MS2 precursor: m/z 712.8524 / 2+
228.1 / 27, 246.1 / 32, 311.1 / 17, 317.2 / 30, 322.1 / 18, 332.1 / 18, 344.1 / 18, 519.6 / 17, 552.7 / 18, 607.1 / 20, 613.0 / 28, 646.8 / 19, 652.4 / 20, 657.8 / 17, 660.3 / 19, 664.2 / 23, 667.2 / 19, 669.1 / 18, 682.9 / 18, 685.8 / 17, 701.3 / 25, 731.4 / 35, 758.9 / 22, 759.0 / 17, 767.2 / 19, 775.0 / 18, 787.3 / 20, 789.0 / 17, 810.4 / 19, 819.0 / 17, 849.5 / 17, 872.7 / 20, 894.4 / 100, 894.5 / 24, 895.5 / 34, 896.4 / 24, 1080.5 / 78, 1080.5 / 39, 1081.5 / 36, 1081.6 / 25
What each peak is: b3-H2O 228.1, b3 246.1, a4 317.2, y6 660.3, y7 731.4, y8 894.4, y9 1080.5
Proposed sequence: TSGVWYAQ(deam)ISPSK, probability 0.90
Modifications: deamidation on Q8
Chemical formula: C65H97N15O21
Calculated mass: 1423.6983 Da
Precursor mass error: -5.7 ppm
Matched intensity: 31%
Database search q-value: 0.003
Protein match: Oxygen-evolving enhancer protein 1, chloroplastic (PSBO, P46483)
Residues the ladder does not order: T1-G3, Q8-K13

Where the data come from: The sample comes from Euglena gracilis. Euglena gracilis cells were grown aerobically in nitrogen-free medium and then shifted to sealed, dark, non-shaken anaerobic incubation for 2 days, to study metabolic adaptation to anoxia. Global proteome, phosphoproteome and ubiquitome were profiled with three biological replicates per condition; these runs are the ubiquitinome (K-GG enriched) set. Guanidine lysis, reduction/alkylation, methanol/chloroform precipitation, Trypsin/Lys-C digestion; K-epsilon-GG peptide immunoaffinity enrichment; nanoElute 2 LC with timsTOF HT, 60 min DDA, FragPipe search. Sample conditions: strain: NIES-48; material: cells; treatment: anaerobic (sealed, dark, no shaking, 2 days); medium: nitrogen-free modified Cramer-Myers medium pH 3.5; extract: K-epsilon-GG ubiquitin remnant peptide enrichment; method: timsTOF HT, 60 min gradient, DDA. Digestion protease: trypsin. Low-resolution MS/MS; allow 0.5 m/z on fragment masses.